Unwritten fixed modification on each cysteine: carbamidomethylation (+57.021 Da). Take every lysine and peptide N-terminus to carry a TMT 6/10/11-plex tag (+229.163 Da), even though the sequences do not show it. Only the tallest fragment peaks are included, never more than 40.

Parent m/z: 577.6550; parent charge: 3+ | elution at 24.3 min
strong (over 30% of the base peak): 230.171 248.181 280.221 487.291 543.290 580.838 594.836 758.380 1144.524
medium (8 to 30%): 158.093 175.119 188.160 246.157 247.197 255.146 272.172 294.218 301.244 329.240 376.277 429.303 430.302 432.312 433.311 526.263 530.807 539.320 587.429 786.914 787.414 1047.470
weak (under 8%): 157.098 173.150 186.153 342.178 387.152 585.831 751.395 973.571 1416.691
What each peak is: y(1)-NH3 (158.09), y(1) (175.12), tag ion (230.17), y(2)-NH3 (255.15), y(2) (272.17), b(1)^2+ (294.22), y(3)-NH3 (342.18), internal PSSD (387.15), b(5)^2+ (487.29), y(5)-NH3 (526.26), b(6)^2+ (530.81), y(5) (543.29), b(7)-H2O^2+ (585.83), b(1) (587.43), b(7)^2+ (594.84), y(7) (758.38), b(5) (973.57), y(10) (1047.47), y(11) (1144.52)
Assignment: KPSSDSQPSSPR, probability 99%
Molecular formula: C67[13C]8H125N19[15N]2O25; Theoretical neutral mass: 1729.9365 Da; Matched intensity: 60%; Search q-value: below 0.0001; Protein's organism: Mus musculus; Order taken from the database: S3-D5, P8-S10

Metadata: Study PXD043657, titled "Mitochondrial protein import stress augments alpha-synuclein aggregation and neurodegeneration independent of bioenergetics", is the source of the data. The sample analysed here came from Mus musculus. Sample details: material: spinal cord, Triton X-100 insoluble fraction; extract: 0.5% Triton X-100 insoluble fraction. The proteins were cleaved with trypsin. The mass spectrometer used for acquisition was Orbitrap Fusion Lumos.